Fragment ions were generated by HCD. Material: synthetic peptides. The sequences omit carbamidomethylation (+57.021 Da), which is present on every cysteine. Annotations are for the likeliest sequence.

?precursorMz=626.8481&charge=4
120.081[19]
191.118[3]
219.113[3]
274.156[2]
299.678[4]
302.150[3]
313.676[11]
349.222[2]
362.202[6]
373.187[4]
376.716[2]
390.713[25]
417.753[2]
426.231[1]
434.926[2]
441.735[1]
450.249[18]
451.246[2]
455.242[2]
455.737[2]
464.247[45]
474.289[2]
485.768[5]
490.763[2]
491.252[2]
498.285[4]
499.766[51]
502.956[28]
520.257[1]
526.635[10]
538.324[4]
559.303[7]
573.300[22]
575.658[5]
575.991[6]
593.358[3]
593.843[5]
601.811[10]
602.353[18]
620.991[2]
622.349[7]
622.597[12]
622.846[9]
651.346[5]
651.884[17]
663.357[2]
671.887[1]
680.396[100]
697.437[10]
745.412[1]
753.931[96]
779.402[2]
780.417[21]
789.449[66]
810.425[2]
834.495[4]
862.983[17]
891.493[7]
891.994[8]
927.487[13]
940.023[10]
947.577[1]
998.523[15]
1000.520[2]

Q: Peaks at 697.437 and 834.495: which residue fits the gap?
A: The two peaks differ by 137.058; this matches histidine (H), residue mass 137.059.

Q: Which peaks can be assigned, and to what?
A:
y6	697.44
y6^2+	349.22
y7 +H	834.50
y7^2+	417.75
y8 +L	947.58
y8^2+	474.29
y9^2+ +Q	538.32
y10^2+ +Q	602.35
y11^2+ +V	651.88
y11^3+	434.93
y12^2+ +G	680.40
y13^2+ +F	753.93
y13^3+	502.96
y14^2+ +A	789.45
y14^3+	526.64
y15^2+ +F	862.98
y15^3+	575.66
y16^2+ +G	891.49
y17^2+ +P	940.02
b4	498.29
b5^2+ +Q	313.68
b6^2+ +P	362.20
b7 +G	780.42
b7^2+	390.71
b8 +F	927.49
b8^2+	464.25
b9 +A	998.52
b9^2+	499.77
b10^2+ +F	573.30
b11^2+ +G	601.81
b12^2+ +V	651.35
b14^2+ +QQ	779.40
y10-NH3^2+	593.84
y12-NH3^2+	671.89
y13-NH3^2+	745.41
b8-H2O^2+	455.24
b8-NH3^2+	455.74
b9-H2O^2+	490.76
b9-NH3^2+	491.25
precursor-H2O^4+	622.35
precursor-NH3^4+	622.60
int FA-CO	191.12
int FA	219.11
int PGF	302.15
int PGFA	373.19
int PGFAF	520.26
imm F	120.08
y15^3+ M+1	575.99
precursor-NH3^4+ M+1	622.85
y16^2+ M+1	891.99

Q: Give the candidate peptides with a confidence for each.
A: PRIMQPGFAFGVQQLHPALIQR
Confidence: very high, 99%

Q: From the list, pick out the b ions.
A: b4, b5, b6, b7, b8, b9, b10, b11, b12 and b14.